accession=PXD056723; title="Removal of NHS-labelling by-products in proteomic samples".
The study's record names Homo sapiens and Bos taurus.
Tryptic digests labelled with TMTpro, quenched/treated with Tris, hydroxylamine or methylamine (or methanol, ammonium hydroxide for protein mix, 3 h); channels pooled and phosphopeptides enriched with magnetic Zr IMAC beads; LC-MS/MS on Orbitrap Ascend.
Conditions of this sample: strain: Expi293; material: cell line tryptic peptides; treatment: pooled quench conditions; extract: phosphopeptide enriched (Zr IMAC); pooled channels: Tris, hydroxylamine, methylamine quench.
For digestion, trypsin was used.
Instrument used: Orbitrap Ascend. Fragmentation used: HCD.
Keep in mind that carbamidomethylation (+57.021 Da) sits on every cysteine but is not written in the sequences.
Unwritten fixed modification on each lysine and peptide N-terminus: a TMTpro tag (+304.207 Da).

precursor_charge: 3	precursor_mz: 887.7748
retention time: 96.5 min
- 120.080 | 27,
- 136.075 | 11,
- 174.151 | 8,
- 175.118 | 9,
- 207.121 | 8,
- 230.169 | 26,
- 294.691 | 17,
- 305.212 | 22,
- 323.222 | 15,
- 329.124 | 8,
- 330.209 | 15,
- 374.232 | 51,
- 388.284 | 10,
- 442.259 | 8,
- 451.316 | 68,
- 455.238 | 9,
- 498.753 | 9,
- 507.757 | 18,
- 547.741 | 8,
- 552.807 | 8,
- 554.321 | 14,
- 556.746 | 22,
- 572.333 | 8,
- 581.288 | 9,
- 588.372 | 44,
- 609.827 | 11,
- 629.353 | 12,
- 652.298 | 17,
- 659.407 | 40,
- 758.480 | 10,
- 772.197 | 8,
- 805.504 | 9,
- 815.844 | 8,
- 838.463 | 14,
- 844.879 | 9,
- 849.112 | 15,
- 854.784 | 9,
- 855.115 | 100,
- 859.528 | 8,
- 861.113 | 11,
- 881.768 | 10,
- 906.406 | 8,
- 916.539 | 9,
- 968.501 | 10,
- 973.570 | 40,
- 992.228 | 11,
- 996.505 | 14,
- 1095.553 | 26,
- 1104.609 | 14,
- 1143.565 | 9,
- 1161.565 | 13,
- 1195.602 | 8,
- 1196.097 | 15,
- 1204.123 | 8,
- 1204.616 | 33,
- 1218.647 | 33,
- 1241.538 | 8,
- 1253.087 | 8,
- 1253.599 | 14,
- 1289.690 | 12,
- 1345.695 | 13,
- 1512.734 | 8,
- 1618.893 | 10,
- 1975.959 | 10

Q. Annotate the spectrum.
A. {"parent-H3PO4³⁺": 855.115, "y1": 451.316, "y2": 588.372, "y3": 659.407, "y7": 973.570, "y9": 1218.647, "imm. F": 120.080, "y19²⁺": 1095.553, "tag ion": 305.212, "b3-H2O": 652.298, "y2²⁺": 294.691, "y3²⁺": 330.209, "y17²⁺": 996.505, "y8": 1104.609, "b9-H3PO4": 1161.565, "b11-H3PO4": 1345.695, "b4-H3PO4": 629.353, "y10": 1289.690, "y9²⁺": 609.827, "y4": 758.480, "b18-H3PO4": 1975.959, "parent-H2O³⁺": 881.768, "y6": 916.539, "y8²⁺": 552.807, "y5": 859.528, "b3-H3PO4": 572.333, "b9-H2O": 1241.538}

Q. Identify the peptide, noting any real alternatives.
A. S(ph)PTGPSNSFLANMGGTVAHK (confidence 0.99)